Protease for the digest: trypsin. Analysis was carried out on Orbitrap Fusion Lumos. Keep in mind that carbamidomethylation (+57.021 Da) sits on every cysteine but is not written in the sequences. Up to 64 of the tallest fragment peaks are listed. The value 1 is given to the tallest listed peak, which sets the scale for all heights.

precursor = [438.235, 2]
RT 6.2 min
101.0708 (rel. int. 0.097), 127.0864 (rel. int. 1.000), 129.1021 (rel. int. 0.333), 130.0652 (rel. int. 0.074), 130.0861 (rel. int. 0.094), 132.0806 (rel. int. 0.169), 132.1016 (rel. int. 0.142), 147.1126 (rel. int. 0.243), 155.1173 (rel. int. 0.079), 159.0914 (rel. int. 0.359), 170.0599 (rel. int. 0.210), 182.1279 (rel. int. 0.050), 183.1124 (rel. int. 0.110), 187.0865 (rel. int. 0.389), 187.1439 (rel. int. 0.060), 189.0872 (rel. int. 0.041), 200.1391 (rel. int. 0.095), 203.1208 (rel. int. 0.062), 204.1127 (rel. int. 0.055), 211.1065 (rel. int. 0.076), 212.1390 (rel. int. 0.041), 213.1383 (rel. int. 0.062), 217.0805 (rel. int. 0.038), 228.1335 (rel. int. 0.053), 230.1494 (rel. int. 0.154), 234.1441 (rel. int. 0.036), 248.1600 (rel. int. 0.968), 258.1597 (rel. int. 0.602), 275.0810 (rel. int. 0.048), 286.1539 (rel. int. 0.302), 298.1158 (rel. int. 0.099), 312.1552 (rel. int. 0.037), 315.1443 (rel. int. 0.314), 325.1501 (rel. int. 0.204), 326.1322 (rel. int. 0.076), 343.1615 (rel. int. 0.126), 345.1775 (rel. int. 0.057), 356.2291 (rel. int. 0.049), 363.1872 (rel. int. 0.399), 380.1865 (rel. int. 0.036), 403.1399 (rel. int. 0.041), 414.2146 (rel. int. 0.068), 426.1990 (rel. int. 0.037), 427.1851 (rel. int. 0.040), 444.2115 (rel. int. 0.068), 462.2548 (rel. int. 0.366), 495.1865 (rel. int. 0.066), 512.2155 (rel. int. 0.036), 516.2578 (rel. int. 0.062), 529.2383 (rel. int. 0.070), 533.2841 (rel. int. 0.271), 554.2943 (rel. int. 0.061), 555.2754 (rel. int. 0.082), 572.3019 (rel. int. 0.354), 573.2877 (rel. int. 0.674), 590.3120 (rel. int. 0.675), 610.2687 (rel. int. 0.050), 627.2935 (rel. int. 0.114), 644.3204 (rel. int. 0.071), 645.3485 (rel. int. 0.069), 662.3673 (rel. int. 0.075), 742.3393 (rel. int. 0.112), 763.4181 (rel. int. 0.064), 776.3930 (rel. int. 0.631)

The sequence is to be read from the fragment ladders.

Precursor (2+) at m/z 438.235: neutral mass 874.455 Da.

The y ladder begins at 19.018 (water plus a proton) and is read from the C-terminus:
y1 147.1126: +128.0948 = K
y2 248.1600: +101.0474 = T
y3 363.1872: +115.0272 = D
y4 462.2548: +99.0676 = V
y5 590.3120: +128.0572 = Q
y6 776.3930: +186.0810 = W
Interval from the last y ion to the full peptide (MH+): 99.07 = V

The b series is read from the N-terminus and starts from a proton (1.007):
b2 286.1539: +285.1466 = a gap that could be E + R, or V + W
b3 414.2146: +128.0607 = Q

This spectrum was matched to VWQVDTK, which has a computed mass of 874.455 Da.

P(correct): 99%
Peak annotations: 147.1126 is y1, 248.1600 is y2, 363.1872 is y3, 462.2548 is y4, 590.3120 is y5, 776.3930 is y6, 286.1539 is b2, 414.2146 is b3, 129.1021 is y1-H2O, 130.0861 is y1-NH3, 230.1494 is y2-H2O, 345.1775 is y3-H2O, 572.3019 is y5-H2O, 573.2877 is y5-NH3, 380.1865 is y6-NH3 2+, 258.1597 is a2, 189.0872 is internal DT-CO, 200.1391 is internal QV-CO, 217.0805 is internal DT, 228.1335 is internal QV, 315.1443 is internal WQ, 343.1615 is internal QVD, 444.2115 is internal QVDT, 529.2383 is internal WQVD, 101.0708 is Q immonium, 159.0914 is W immonium